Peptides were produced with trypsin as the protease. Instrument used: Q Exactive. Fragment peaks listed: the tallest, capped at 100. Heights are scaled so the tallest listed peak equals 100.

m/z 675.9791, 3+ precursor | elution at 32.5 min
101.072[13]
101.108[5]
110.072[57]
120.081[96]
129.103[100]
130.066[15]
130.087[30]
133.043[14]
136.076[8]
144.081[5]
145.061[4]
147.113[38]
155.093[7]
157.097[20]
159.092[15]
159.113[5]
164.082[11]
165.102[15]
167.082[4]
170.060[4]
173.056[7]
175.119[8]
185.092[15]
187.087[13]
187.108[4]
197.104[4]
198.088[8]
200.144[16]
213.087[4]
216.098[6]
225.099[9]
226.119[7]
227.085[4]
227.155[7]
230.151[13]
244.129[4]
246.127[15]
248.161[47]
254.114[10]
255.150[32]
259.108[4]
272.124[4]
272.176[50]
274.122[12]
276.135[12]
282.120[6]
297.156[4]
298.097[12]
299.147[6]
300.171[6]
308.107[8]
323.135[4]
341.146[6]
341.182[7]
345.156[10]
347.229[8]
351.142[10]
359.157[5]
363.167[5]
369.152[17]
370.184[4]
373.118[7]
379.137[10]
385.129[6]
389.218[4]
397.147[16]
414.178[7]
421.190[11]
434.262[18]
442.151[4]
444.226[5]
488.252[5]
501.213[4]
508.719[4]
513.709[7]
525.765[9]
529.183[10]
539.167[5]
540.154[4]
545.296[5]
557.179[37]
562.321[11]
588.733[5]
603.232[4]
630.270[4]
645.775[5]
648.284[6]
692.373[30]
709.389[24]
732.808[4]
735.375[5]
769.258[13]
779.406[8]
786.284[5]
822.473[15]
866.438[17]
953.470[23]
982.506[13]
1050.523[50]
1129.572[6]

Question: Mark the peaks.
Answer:
- 147.113: y1 +K
- 248.161: y2 +T
- 347.229: y3 +V
- 434.262: y4 +S
- 562.321: y5 +Q
- 709.389: y6 +F
- 822.473: y7 +L
- 982.506: y8 +C[+57.0215]
- 1129.572: y9 +F
- 735.375: y12^2+ +PDK
- 173.056: b2 +N[+0.9840]G
- 397.147: b4 +SH
- 557.179: b5 +C[+57.0215]
- 769.258: b7 +PD
- 385.129: b7^2+
- 732.808: b12^2+
- 129.103: y1-H2O
- 130.087: y1-NH3
- 230.151: y2-H2O
- 545.296: y5-NH3
- 379.137: b4-H2O
- 539.167: b5-H2O
- 540.154: b5-NH3
- 513.709: b9-H2O^2+
- 145.061: a2
- 369.152: a4
- 529.183: a5
- 159.113: int SV-CO
- 185.092: int PD-CO
- 187.108: int SV
- 197.104: int SH-CO
- 198.088: int QS-H2O
- 213.087: int PD
- 216.098: int QS
- 225.099: int SH
- 244.129: int DK
- 246.127: int C[+57.0215]L-CO
- 274.122: int C[+57.0215]L
- 276.135: int FQ
- 282.120: int GSH
- 298.097: int HC[+57.0215]
- 308.107: int FC[+57.0215]
- 341.182: int PDK
- 345.156: int FQS-H2O
- 363.167: int FQS
- 373.118: int C[+57.0215]PD
- 389.218: int LFQ
- 421.190: int FC[+57.0215]L
- 442.151: int GSHC[+57.0215]
- 488.252: int PDKF
- 501.213: int C[+57.0215]PDK
- 648.284: int PDKFC[+57.0215]
- 101.072: Imm-Q
- 101.108: Imm-K
- 110.072: Imm-H
- 120.081: Imm-F
- 133.043: Imm-C(cam)

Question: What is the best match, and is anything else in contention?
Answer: N[+0.9840]GSHC[+57.0215]PDKFC[+57.0215]LFQSVTK
Certainty: 98%

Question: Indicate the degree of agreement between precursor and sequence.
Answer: Taking 675.9768 as the calculated m/z, the error equals +3.5 ppm.

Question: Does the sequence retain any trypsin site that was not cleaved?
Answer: Yes, 1: after K8.

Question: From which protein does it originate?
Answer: Transferrin (O97971), residues 6 to 22.

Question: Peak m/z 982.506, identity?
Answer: The ion observed at m/z 982.506 is y8. It represents the last 8 residues (CLFQSVTK), charge 1+.